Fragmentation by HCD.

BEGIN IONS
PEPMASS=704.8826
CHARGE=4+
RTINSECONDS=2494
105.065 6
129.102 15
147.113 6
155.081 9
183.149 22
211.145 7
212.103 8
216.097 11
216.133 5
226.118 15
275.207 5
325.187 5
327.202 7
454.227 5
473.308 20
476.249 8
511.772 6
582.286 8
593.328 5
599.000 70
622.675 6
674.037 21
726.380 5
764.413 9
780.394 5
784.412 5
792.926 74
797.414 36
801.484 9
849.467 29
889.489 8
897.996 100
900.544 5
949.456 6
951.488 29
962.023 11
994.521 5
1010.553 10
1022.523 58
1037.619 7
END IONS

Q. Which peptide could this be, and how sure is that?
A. SKPNIEGAPGAPIGNTFQHVQSLPTKK
Confidence in the match: 99%

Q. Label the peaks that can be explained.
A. y1-H2O (129.102), y1 (147.113), int. PG (155.081), int. PI-CO (183.149), int. PI (211.145), int. PN (212.103), int. NT (216.097), b2 (216.133), int. GAP (226.118), y2 (275.207), int. PNI (325.187), int. PTK (327.202), int. PNIE (454.227), y4 (473.308), b10²⁺ (476.249), b11²⁺ (511.772), int. PNIEGA (582.286), y16³⁺ (599.000), y17³⁺ (622.675), y19³⁺ (674.037), b7 (726.380), y13²⁺ (764.413), b8-NH3 (780.394), y14-NH3²⁺ (784.412), y14²⁺ (792.926), b8 (797.414), y7 (801.484), y15²⁺ (849.467), y16-NH3²⁺ (889.489), y16²⁺ (897.996), y8 (900.544), b10 (951.488), y18²⁺ (962.023), y19²⁺ (1010.553), b11 (1022.523), y9 (1037.619)

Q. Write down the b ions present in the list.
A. b2, b7, b8, b10 and b11.

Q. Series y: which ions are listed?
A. y1, y2, y4, y7, y8, y9, y13, y14, y15, y16, y17, y18 and y19.

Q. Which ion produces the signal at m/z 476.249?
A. The peak at m/z 476.249 comes from b10²⁺, that is, the first 10 residues (SKPNIEGAPG), charge 2+.